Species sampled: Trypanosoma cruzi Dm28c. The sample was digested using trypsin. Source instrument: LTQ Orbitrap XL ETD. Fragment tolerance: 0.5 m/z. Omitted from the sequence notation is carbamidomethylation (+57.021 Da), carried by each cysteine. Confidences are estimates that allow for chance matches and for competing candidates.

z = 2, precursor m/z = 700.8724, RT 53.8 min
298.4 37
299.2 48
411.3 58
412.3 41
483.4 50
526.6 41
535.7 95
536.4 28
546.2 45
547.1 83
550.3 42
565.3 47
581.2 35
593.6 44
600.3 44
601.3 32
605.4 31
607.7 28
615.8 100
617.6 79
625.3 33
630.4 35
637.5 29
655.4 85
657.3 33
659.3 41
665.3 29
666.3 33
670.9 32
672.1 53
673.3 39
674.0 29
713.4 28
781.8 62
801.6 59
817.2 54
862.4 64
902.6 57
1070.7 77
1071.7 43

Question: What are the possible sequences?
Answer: AGSDPATLATELVR (high, 99%)

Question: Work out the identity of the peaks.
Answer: y11++ (593.6); b7 (600.3); y5 (617.6); y13++ (665.3); b8 (713.4); y7 (801.6); y8 (902.6); y10 (1070.7); y10 13C (1071.7)

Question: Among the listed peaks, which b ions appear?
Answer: b7 and b8.